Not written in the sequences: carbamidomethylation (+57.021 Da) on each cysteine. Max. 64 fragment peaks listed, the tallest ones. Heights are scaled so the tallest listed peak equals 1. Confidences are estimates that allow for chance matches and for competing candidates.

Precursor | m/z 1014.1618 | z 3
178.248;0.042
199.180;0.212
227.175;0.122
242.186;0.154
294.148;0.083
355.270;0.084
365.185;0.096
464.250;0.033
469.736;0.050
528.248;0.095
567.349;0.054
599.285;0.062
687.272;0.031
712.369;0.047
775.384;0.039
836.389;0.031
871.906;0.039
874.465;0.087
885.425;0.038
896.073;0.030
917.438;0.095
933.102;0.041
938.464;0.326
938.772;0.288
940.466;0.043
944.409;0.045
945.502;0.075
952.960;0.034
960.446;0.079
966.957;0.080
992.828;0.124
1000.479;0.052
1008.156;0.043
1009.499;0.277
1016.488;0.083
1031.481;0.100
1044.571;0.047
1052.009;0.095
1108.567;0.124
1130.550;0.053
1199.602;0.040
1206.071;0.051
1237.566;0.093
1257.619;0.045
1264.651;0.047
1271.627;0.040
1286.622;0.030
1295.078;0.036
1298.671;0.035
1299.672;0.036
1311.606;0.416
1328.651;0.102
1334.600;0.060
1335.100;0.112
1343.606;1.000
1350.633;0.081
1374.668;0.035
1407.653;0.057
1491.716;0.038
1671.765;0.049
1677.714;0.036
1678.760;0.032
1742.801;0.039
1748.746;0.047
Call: no peptide assigned
Precursor neutral mass: 3039.464 Da

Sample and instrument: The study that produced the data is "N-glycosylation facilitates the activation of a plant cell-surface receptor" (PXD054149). The material is from Arabidopsis thaliana. Experimental condition: material: seedlings, MIK2-HA gel band; genotype: 35S::MIK2-HA overexpression; time: 2 weeks; medium: 1/2 MS plates; extract: anti-HA immunoprecipitation, in-gel trypsin digest. Digested with trypsin. Measured on Orbitrap Fusion Lumos (HCD).